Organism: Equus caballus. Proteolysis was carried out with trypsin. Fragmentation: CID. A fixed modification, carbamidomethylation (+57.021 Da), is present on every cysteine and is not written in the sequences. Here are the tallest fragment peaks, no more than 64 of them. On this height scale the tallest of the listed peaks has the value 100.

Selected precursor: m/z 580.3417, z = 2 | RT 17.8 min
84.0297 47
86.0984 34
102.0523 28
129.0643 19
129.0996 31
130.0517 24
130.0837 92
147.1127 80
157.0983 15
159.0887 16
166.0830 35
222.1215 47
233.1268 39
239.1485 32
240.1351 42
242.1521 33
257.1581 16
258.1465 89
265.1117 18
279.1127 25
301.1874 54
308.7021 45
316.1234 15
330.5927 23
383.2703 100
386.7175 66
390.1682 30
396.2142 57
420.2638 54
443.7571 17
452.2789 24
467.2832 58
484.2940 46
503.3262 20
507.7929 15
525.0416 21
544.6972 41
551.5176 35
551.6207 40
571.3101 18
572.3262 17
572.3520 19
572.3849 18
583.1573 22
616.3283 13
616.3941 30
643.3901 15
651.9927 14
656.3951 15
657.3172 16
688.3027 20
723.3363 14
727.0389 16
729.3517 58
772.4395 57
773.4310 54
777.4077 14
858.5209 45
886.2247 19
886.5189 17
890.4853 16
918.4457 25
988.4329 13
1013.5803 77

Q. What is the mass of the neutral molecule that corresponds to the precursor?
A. From (m/z − 1.00728) × 2 we get 1158.669 Da.

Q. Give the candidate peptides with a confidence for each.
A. IRLPYELQK - very strong, 98%

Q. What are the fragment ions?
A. 147.11 = y1 +K, 777.41 = y6, 890.49 = y7 +L, 383.27 = b3 +IRL, 643.39 = b5 +PY, 772.44 = b6 +E, 386.72 = b6²⁺, 1013.58 = b8 +LQ, 130.08 = y1-NH3, 257.16 = y2-H2O, 258.15 = y2-NH3, 86.10 = Imm-L/I

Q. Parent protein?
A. Heat shock 70 kDa protein 4L (HSPA4L, A0A9L0R8B3), residues 187 to 195.